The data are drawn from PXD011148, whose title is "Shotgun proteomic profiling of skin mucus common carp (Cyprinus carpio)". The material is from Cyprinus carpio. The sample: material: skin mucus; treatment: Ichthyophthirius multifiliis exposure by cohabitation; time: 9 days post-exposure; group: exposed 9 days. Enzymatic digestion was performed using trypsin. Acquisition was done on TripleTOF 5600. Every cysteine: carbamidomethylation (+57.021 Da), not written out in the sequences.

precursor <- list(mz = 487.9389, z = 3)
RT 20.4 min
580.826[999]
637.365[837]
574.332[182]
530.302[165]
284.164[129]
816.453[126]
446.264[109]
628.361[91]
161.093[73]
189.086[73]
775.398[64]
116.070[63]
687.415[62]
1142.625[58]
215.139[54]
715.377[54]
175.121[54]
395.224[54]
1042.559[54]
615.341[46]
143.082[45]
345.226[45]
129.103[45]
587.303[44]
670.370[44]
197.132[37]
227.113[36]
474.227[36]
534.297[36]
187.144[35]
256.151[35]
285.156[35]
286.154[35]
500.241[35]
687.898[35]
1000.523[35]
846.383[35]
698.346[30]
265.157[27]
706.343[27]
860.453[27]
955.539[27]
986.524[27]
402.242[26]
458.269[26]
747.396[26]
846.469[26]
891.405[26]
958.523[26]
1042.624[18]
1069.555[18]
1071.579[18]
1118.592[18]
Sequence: STITSREIQTAVR, 0.99
Modified residues: none
Formula: C60H108N20O22
Monoisotopic mass: 1460.7947 Da
Intensity explained: 75%
Backbone bonds with an ion: 10 of 12
Order taken from the database: S5-R6, A11-V12
Peak assignments: y1 (175.121), y3 (345.226), y4 (446.264), y5 (574.332), y6 (687.415), y7 (816.453), y9++ (530.302), y10++ (580.826), y11++ (637.365), y12++ (687.898), b2 (189.086), b7 (775.398), y8-NH3 (955.539), y9-NH3 (1042.559), y10-H2O (1142.625), y11-H2O++ (628.361), b3-H2O (284.164), a2 (161.093), int TI-CO (187.144), int TI (215.139), int RE (286.154)